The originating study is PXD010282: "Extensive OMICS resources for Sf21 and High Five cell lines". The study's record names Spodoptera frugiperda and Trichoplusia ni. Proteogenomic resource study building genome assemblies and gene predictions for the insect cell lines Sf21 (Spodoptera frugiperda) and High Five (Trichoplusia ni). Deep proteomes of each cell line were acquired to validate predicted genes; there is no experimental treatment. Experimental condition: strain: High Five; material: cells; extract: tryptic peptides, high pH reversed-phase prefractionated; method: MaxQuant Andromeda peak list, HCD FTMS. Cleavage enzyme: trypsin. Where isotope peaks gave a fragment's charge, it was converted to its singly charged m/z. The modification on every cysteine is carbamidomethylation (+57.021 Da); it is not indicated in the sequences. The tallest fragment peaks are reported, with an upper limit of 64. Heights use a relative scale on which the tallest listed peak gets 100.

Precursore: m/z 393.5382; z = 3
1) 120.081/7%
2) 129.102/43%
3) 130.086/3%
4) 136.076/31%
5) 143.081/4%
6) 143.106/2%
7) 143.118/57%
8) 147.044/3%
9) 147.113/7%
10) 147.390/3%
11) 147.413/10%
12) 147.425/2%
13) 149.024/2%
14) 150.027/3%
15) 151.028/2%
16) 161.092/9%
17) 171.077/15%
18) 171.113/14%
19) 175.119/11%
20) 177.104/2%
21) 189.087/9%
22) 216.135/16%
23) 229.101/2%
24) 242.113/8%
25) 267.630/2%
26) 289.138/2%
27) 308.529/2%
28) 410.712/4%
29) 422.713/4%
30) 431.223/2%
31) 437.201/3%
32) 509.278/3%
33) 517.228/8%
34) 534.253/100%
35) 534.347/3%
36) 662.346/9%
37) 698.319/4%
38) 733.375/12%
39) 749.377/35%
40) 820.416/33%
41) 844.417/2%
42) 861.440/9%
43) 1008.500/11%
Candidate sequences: {"AVSTASKPMMR": "99%"}
Elemental formula: C48H87N15O15S2; Error: -1.7 ppm; Explained intensity: 66%; Cleavages seen: 7 of 10
Marked peaks: [(143.118, "a2"), (161.092, "internal-ST-CO"), (171.077, "internal-ST-H2O"), (171.113, "b2"), (175.119, "y1"), (189.087, "internal-ST"), (216.135, "internal-SK"), (229.101, "internal-PM"), (267.630, "y4++"), (410.712, "y7++"), (437.201, "y3"), (517.228, "y4-NH3"), (534.253, "y4"), (662.346, "y5"), (749.377, "y6"), (820.416, "y7"), (1008.500, "y9")]